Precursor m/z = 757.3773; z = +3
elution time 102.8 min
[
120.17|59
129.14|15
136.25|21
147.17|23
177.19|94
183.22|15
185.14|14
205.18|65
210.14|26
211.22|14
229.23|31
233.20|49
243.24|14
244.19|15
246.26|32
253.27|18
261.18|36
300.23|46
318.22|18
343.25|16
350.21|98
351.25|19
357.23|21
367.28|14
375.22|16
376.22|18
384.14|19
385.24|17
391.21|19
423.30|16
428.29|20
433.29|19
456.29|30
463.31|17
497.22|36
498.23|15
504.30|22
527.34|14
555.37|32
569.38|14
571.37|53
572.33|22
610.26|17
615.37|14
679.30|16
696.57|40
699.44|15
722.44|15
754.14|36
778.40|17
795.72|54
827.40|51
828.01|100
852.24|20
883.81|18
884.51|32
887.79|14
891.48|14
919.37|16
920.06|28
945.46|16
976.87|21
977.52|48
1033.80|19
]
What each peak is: y(1) +K 147.17 | y(2) +V 246.26 | y(3) +E 375.22 | y(5) +PV 571.37 | y(6) +K 699.44 | y(12)^2 696.57 | y(13)^2 +D 754.14 | y(14)^2 +F 827.40 | y(16)^2 +AI 919.37 | y(18)^2 +LD 1033.80 | b(2) +GF 205.18 | b(3) +L 318.22 | b(4) +D 433.29 | b(5) +A 504.30 | y(1)-H2O 129.14 | y(2)-NH3 229.23 | y(3)-H2O 357.23 | y(4)-H2O 456.29 | b(3)-H2O 300.23 | a(2) 177.19 | imm. F 120.17 | y(5) iso1 572.33
Leading candidate: GFLDAIFDC[+57.0215]ANSLM[+15.9949]KPVEVK
Conf.: 0.99
Lower-ranked matches: -
Modifications: carbamidomethylation on C9 and oxidation on M14 | Monoisotopic mass: 2269.1123 Da | Mass error: -1.0 ppm | Explained intensity: 41% | Bonds covered: 12 of 19 | Protein match: Uncharacterized protein (SPN3US_0055, G5DEE8) | Protein positions: 225-244 | Protein's organism: Salmonella phage | Measured neutral mass: 2269.110 Da

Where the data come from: Sample from Salmonella phage SPN3US. Peptides were produced with trypsin as the protease. MS/MS acquired on Orbitrap Fusion Lumos. MS2 resolution: low (0.5 m/z tolerance).